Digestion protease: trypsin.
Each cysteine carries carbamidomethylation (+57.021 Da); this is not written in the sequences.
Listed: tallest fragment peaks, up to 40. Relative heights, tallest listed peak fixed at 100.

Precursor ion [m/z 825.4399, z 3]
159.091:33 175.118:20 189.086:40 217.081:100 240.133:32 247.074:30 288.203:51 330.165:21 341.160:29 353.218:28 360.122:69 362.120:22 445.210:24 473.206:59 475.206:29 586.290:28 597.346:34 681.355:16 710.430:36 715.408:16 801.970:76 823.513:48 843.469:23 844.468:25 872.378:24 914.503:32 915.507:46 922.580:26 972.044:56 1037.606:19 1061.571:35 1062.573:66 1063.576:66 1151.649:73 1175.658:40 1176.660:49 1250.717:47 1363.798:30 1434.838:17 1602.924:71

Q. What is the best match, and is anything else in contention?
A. SELSDPGWPAALVNDVLLTLHAR
Certainty: very high

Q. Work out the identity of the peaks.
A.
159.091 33 W immonium
175.118 20 y_1
189.086 40 a_2
217.081 100 b_2
240.133 32 int(PAA)
247.074 30 unassigned
288.203 51 unassigned
330.165 21 b_3
341.160 29 int(PGW)
353.218 28 int(PAAL)
360.122 69 unassigned
362.120 22 unassigned
445.210 24 unassigned
473.206 59 unassigned
475.206 29 unassigned
586.290 28 unassigned
597.346 34 y_5
681.355 16 unassigned
710.430 36 y_6
715.408 16 unassigned
801.970 76 y_15^2
823.513 48 y_7
843.469 23 unassigned
844.468 25 unassigned
872.378 24 b_8
914.503 32 unassigned
915.507 46 unassigned
922.580 26 y_8
972.044 56 y_18^2
1037.606 19 y_9
1061.571 35 unassigned
1062.573 66 unassigned
1063.576 66 unassigned
1151.649 73 y_10
1175.658 40 unassigned
1176.660 49 unassigned
1250.717 47 y_11
1363.798 30 y_12
1434.838 17 y_13
1602.924 71 y_15